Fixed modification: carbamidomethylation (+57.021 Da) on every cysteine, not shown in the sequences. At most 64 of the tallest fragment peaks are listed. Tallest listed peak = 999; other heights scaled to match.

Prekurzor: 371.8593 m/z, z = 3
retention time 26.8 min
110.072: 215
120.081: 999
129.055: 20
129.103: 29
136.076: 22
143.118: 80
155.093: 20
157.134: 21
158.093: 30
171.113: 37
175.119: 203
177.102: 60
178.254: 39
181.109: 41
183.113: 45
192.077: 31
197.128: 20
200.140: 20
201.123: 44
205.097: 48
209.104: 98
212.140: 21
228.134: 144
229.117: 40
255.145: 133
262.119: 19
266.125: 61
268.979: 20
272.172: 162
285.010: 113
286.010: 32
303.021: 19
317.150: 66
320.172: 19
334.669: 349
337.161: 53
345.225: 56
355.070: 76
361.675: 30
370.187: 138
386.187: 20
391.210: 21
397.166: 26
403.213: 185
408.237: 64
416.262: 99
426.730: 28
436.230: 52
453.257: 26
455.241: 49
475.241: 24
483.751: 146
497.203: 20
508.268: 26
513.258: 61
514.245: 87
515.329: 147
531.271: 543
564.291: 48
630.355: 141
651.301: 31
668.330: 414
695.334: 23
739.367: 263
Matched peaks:
immonium H: 110.072
immonium F: 120.081
int(GL-CO): 143.118
y1-NH3: 158.093
int(GL): 171.113
y1: 175.119
a2: 177.102
int(AH-CO): 181.109
b2: 205.097
int(AH): 209.104
int(GGL): 228.134
y2-NH3: 255.145
b3: 262.119
int(HQ): 266.125
y2: 272.172
y5 2+: 334.669
int(AHQ): 337.161
y6-NH3 2+: 361.675
y6 2+: 370.187
y3-NH3: 386.187
int(HQM): 397.166
y3: 403.213
y7 2+: 426.730
y8 2+: 455.241
y9-NH3 2+: 475.241
y9 2+: 483.751
y4-H2O: 513.258
y4-NH3: 514.245
y4: 531.271
y5-NH3: 651.301
y5: 668.330
y6: 739.367
Hits:
* FGGLAHQMPR [near certain]
Elemental formula: C49H76N16O12S
Precursor error: +1.0 ppm
Explained intensity: 77%
Cleavages seen: 9 of 9
Order not shown by the fragments: none

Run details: The sample originates from Moorella thermoacetica ATCC 39073. Sample details: strain: ATCC 39073. The protein sample was treated with trypsin for digestion. The measurements used Orbitrap Fusion Lumos as the mass spectrometer and HCD for fragmentation.